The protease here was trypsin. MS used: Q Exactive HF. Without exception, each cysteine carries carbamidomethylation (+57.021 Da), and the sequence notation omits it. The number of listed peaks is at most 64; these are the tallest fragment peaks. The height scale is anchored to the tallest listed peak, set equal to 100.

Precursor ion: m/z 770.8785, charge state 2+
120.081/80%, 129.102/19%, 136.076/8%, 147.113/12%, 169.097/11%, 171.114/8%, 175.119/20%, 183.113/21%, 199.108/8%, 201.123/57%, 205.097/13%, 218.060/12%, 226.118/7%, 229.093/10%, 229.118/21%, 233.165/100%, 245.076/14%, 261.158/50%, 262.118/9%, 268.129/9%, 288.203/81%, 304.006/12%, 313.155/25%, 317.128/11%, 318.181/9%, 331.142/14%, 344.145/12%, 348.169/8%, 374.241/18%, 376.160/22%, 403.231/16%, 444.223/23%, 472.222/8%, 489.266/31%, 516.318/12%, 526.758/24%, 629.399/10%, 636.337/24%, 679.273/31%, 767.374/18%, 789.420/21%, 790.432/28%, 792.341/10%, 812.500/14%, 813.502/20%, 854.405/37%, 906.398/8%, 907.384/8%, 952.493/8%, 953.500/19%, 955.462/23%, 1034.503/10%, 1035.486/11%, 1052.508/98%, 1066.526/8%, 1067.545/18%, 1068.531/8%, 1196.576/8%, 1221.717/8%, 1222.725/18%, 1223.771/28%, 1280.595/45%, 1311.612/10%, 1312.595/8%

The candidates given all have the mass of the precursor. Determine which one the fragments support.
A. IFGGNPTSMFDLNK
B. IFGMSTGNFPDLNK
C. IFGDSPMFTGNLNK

It's A: IFGGNPTSMFDLNK. Matches among the b and y ions: 12 for A, 6 for B and 5 for C.

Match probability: 99%
Marked peaks: y1 at 147.113, y3 at 374.241, y4 at 489.266, y5 at 636.337, y6 at 767.374, y7 at 854.405, y8 at 955.462, y9 at 1052.508, y9++ at 526.758, b2 at 261.158, b3 at 318.181, b12 at 1280.595, y1-H2O at 129.102, y9-H2O at 1034.503, y9-NH3 at 1035.486, b5-NH3 at 472.222, a2 at 233.165, int. PT-CO at 171.114, int. PT at 199.108, int. FG at 205.097, int. GGN at 229.093, int. FGG at 262.118, int. FGGN at 376.160, int. PTSMFD at 679.273, imm. F at 120.081
Probable co-eluting peptide: DLDENYCIIDIR, 2+, precursor 769.86. Ions: y1 at 175.119, b2 at 229.118, y2 at 288.203, b3 at 344.145, y3 at 403.231, y4 at 516.318, y5 at 629.399, y7 at 952.493